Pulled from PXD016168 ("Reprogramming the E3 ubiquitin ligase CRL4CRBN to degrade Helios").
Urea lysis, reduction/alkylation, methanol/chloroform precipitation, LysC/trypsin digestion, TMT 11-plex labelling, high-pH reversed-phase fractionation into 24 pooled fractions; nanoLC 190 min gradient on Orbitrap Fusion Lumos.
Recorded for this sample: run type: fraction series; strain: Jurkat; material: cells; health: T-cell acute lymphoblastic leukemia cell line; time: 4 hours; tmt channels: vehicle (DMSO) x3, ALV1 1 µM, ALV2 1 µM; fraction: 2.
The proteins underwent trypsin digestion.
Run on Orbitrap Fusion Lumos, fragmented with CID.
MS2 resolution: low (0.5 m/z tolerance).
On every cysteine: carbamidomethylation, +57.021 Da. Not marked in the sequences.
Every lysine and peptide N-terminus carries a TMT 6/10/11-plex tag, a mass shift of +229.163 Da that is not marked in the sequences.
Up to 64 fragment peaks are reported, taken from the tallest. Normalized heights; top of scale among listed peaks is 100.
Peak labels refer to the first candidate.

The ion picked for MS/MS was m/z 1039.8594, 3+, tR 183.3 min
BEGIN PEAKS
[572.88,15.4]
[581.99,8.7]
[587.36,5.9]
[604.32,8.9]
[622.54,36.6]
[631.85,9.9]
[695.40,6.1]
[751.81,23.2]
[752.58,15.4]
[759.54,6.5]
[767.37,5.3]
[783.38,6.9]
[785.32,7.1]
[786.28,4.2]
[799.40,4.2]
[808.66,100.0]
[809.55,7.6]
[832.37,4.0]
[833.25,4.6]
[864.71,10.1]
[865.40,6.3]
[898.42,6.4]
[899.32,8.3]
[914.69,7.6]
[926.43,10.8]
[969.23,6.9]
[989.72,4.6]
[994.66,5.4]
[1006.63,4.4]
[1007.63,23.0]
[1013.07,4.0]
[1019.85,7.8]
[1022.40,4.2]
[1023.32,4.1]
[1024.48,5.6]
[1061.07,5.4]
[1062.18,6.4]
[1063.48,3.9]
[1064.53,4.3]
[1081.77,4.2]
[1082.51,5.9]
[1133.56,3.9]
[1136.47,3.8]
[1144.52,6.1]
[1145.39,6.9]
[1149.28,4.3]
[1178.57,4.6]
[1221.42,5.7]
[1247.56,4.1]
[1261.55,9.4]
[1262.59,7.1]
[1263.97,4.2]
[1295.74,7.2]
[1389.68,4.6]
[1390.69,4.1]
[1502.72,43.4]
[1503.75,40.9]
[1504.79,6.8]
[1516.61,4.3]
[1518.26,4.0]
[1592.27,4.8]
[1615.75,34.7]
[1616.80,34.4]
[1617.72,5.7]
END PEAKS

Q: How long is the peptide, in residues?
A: Residue count: 23.

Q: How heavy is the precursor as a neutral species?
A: That works out to 3116.556 Da: (m/z − 1.00728) × 3.

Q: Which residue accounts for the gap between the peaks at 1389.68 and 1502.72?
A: The gap equals 113.04 and corresponds to leucine or isoleucine (L/I), which has a residue mass of 113.08.

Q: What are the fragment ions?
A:
604.32,y3 +PMK
785.32,y4 +T[+79.9663]
1615.75,y12
808.66,y12^2
864.71,y13^2 +I
783.38,b5
581.99,b8^2 +DYT
1261.55,b9 +V
1389.68,b10 +Q
1502.72,b11 +I
751.81,b11^2
767.37,y4-H2O
759.54,y12-H3PO4^2
1144.52,b8-H2O
1007.63,parent-H3PO4^3
786.28,y4 isotope
1262.59,b9 isotope
1390.69,b10 isotope
1503.75,b11 isotope
1616.80,y12 isotope

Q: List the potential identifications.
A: NENPVDYTVQIPPSTTYAIT[+79.9663]PMK
Posterior probability: 0.98